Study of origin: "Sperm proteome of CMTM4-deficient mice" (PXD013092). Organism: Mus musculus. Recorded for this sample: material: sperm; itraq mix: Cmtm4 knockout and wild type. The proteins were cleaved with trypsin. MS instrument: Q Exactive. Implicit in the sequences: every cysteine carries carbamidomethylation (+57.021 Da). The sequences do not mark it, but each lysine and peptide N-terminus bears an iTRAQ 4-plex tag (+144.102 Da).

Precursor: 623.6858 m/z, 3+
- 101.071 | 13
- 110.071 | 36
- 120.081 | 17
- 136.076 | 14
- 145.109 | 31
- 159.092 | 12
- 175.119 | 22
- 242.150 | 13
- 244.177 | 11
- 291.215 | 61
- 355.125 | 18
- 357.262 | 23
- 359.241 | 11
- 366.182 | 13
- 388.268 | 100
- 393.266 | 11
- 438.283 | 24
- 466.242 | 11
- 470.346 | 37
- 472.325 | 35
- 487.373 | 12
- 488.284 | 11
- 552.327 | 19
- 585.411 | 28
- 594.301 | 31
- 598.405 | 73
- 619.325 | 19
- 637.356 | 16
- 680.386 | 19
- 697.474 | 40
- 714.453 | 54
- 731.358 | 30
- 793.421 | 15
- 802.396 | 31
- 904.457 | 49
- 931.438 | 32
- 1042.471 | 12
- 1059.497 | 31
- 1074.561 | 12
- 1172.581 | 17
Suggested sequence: VLLQVLQEAHQQYR
Probability: 99%
Calculated monoisotopic mass: 1868.0390 Da
Precursor mass error: -1.8 ppm
Intensity explained: 49%
Bonds covered: 12 of 13
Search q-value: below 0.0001
Source protein: Sperm-associated antigen 17 (Spag17, Q5S003)
Organism: Mus musculus
Order not shown by the fragments: Q12-Y13
Peaks accounted for: 598.405 = b4, 697.474 = b5, 470.346 = b3, 110.071 = immonium H, 931.438 = y7, 594.301 = y4, 145.109 = cleaved tag, 1059.497 = y8, 802.396 = y6, 731.358 = y5, 357.262 = b2, 175.119 = y1, 1172.581 = y9, 136.076 = immonium Y, 366.182 = y5++, 101.071 = immonium Q, 242.150 = internal-LQ, 1042.471 = y8-NH3, 244.177 = b1, 466.242 = y3